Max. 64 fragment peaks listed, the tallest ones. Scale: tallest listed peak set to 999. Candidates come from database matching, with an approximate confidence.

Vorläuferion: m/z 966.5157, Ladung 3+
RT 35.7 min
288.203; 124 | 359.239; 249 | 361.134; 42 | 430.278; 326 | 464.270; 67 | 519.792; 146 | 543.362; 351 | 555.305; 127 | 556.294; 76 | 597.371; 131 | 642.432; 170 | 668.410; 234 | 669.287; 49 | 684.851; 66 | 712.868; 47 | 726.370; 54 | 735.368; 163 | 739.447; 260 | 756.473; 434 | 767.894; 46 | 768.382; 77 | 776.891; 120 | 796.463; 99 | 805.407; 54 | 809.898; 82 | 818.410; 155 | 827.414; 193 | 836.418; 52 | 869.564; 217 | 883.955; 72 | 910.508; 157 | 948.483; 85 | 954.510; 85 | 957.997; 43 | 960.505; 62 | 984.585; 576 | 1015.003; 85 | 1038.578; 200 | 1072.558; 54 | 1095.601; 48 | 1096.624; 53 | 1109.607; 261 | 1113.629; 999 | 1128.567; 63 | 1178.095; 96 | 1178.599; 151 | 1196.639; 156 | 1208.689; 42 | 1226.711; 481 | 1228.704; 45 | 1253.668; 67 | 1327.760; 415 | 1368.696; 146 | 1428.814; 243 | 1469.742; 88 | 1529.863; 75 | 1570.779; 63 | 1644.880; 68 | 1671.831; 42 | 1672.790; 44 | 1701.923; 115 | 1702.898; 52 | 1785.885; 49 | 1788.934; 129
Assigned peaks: {"288.203": "y2", "359.239": "y3", "361.134": "int SGDT", "430.278": "y4", "519.792": "b10^2", "543.362": "y5", "555.305": "b11^2", "597.371": "b5", "642.432": "y6", "668.410": "b6", "684.851": "b14^2", "726.370": "b15-H2O^2", "735.368": "b15^2", "739.447": "b7", "756.473": "y7", "776.891": "b16-H2O^2", "796.463": "b8", "827.414": "b17-H2O^2", "836.418": "b17^2", "869.564": "y8", "883.955": "b18-H2O^2", "910.508": "b9", "948.483": "b19-H2O^2", "960.505": "precursor-H2O^3", "984.585": "y9", "1015.003": "b20^2", "1038.578": "b10", "1109.607": "b11", "1113.629": "y10", "1128.567": "b22^2", "1178.095": "b23^2", "1178.599": "b23^2 isotope", "1196.639": "b12", "1208.689": "y11-H2O", "1226.711": "y11", "1253.668": "b13", "1327.760": "y12", "1368.696": "b14", "1428.814": "y13", "1469.742": "b15", "1529.863": "y14", "1570.779": "b16", "1644.880": "y15", "1671.831": "b17", "1701.923": "y16", "1788.934": "y17"}
Candidates, best first:
1. LLRDVAAGNQASGDTTTLEDLNVLAALR | 99%
Modified residues: none
Chemical formula: C122H209N37O44
Calculated mass: 2896.5254 Da
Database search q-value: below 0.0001
Source protein: Acetyl-coenzyme A synthetase (acsA, Q1D984)
Taxon: Myxococcus xanthus
Order taken from the database: L1-V5, L27-R28

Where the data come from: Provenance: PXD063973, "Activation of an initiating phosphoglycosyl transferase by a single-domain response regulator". Source species: Myxococcus xanthus DK 1622. Protein cleavage by trypsin. Spectra were acquired by HCD fragmentation; the instrument was Orbitrap Exploris 480.